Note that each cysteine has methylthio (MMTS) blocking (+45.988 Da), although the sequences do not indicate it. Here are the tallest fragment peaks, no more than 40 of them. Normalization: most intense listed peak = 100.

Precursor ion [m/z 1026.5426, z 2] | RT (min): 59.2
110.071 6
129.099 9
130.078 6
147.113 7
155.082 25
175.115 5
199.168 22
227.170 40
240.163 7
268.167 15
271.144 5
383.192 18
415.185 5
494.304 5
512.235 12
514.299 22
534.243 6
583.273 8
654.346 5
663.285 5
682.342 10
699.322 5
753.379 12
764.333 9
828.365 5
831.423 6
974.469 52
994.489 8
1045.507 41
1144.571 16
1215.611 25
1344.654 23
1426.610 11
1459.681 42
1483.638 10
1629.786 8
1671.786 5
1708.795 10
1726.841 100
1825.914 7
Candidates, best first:
1. ILVPGIN[Deamidated]EAVAPLTEEEEK - 0.99
Mods: deamidation on N7
Chemical formula: C91H150N20O33
Observed mass: 2051.071 Da
Residues whose order the peaks leave open: G5-I6, P12-L13
Peaks accounted for:
110.071 6 none
129.099 9 none
130.078 6 none
147.113 7 y(1)
155.082 25 int PG
175.115 5 none
199.168 22 none
227.170 40 none
240.163 7 none
268.167 15 int PGI
271.144 5 none
383.192 18 int PGIN[Deamidated]
415.185 5 int GIN[Deamidated]E
494.304 5 none
512.235 12 int PGIN[Deamidated]E
514.299 22 none
534.243 6 y(4)
583.273 8 int PGIN[Deamidated]EA
654.346 5 none
663.285 5 y(5)
682.342 10 none
699.322 5 int PLTEEE
753.379 12 none
764.333 9 y(6)
828.365 5 none
831.423 6 none
974.469 52 y(8)
994.489 8 none
1045.507 41 y(9)
1144.571 16 y(10)
1215.611 25 y(11)
1344.654 23 y(12)
1426.610 11 none
1459.681 42 y(13)
1483.638 10 none
1629.786 8 y(15)
1671.786 5 none
1708.795 10 none
1726.841 100 y(16)
1825.914 7 y(17)

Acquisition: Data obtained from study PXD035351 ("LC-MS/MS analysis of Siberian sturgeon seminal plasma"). Species sampled: Acipenser baerii. The sample: material: seminal plasma; treatment: LH-RH injection. The proteins were cleaved with trypsin. Spectra from Orbitrap Exploris 480.